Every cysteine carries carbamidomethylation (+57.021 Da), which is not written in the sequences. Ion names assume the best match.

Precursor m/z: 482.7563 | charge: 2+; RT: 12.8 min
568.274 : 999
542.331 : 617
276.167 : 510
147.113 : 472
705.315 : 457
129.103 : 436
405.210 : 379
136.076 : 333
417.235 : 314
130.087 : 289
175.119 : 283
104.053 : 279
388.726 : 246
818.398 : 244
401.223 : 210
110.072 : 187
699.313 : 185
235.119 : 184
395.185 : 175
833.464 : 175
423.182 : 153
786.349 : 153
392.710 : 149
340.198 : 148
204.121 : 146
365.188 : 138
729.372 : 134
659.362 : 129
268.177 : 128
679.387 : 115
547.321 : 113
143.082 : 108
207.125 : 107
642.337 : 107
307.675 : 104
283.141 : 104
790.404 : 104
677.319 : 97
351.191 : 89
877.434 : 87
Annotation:
mz,ion
147.11,y1 +K
542.33,y5
679.39,y6 +H
340.20,y6++
388.73,y7++ +P
833.46,y8 +G
417.24,y8++
423.18,b4
705.32,b7 +PNA
818.40,b8 +I
129.10,y1-H2O
130.09,y1-NH3
395.19,a4
677.32,a7
790.40,a8
283.14,PNA internal
104.05,immonium M
110.07,immonium H
Peptide call: MGPHPNAIK
Certainty: very high
PTMs: none
Bonds covered: 6 of 8
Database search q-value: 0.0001
Taxon: Homo sapiens
Residues whose order the peaks leave open: P5-A7

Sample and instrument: The sample comes from Homo sapiens. Recorded for this sample: strain: NB4; material: cells; extract: neutravidin pulldown of biotinylated proteins; method: BioID, label-free DDA, Q Exactive HF-X. The proteins underwent trypsin digestion. The method of fragmentation was HCD.